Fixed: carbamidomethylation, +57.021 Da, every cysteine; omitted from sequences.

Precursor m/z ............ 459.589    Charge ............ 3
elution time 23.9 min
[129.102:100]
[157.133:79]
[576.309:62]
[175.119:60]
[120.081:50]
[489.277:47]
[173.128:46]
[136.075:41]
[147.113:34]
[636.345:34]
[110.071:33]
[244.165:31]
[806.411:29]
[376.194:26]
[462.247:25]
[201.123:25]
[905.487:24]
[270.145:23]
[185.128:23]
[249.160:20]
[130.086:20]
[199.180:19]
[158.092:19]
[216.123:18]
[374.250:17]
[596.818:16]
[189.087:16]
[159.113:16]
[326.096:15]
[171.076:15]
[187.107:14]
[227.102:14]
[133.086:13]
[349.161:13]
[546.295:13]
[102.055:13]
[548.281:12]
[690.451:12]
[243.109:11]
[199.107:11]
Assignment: ALTSVVNYREPK
Reliability: very high
Also possible: none found
Modified residues: none; Calculated mass: 1375.7460 Da; Matched intensity: 39%; Bond coverage: 7 of 11; Protein match: Cullin-2 (CUL2, Q13617); Position in protein: 371-382; Precursor neutral mass: 1375.745 Da; Residues whose order the peaks leave open: A1-L2, S4-V5, N7-R9
Peaks accounted for: 147.113: y1, 244.165: y2, 187.107: y3²⁺, 806.411: y6, 905.487: y7, 546.295: y9²⁺, 596.818: y10²⁺, 185.128: b2, 129.102: y1-H2O, 130.086: y1-NH3, 157.133: a2, 102.055: imm(E), 136.075: imm(Y)

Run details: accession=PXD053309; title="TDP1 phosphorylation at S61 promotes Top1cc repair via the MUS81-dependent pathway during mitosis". In terms of species, the sample is from Homo sapiens. Enzyme: trypsin. Precursors were fragmented using HCD; instrument: Q Exactive.